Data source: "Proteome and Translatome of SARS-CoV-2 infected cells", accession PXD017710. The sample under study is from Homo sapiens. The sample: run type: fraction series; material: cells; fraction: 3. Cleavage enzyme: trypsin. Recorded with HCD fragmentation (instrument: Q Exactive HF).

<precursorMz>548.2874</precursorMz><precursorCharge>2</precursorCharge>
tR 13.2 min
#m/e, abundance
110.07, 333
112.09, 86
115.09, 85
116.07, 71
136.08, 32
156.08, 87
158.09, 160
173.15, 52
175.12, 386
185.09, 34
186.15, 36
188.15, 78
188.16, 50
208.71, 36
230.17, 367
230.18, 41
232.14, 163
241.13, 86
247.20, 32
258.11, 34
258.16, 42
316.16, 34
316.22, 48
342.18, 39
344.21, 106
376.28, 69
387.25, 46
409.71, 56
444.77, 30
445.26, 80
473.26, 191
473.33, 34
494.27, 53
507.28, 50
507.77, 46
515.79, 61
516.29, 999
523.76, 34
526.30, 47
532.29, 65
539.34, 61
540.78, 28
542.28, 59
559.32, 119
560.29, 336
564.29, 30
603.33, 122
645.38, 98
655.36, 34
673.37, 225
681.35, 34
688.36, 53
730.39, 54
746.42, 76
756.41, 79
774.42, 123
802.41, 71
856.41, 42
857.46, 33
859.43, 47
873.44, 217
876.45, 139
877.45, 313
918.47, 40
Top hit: (+229.16)-NESLTM(+15.99)R (confident, 98%)
Molecular formula: C41[13C]4H79N12[15N]O16S
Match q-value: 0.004
From protein: Nuclear mitotic apparatus protein 1 (NUMA1, Q14980)
Taxon: Homo sapiens
Matched peaks:
112.09  Imm-R-17
158.09  y1-17
175.12  y1
230.17  intact tag
258.16  y2-64
316.22  a1
344.21  b1
445.26  a2
473.26  b2
516.29  precursor-64(2+)
532.29  a3
542.28  b3-18
559.32  y5-64
560.29  b3
645.38  a4
655.36  b4-18
673.37  b4
688.36  y6-64
746.42  a5
756.41  b5-18
774.42  b5
857.46  b6-64